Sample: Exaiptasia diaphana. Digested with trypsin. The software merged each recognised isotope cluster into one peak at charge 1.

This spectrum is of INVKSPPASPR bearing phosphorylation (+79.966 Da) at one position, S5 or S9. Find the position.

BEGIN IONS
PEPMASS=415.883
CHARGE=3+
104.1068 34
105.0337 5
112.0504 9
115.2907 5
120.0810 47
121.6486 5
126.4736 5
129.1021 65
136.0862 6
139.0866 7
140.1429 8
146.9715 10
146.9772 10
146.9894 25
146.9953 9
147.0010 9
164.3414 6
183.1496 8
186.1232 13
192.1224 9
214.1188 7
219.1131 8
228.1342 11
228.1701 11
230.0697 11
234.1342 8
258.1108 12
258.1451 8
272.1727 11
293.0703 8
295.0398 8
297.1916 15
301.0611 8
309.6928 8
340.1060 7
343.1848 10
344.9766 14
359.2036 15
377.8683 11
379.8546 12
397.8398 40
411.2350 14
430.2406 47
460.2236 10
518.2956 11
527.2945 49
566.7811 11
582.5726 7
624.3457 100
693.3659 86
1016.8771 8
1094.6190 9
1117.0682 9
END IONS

Modification site S5, peptide INVKS[Phospho]PPASPR. It is S5, and not S9, that fits y4+ at 430.2406, y5+ at 527.2945 and y6+ at 624.3457.

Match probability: 0.99
Fragment assignments: y6+ at 624.3457; y7-H3PO4+ at 693.3659; y5+ at 527.2945; y4+ at 430.2406; y3+ at 359.2036; y8-H3PO4++ at 411.2350; y10++ at 566.7811; y2+ at 272.1727; b2+ at 228.1342; y8++ at 460.2236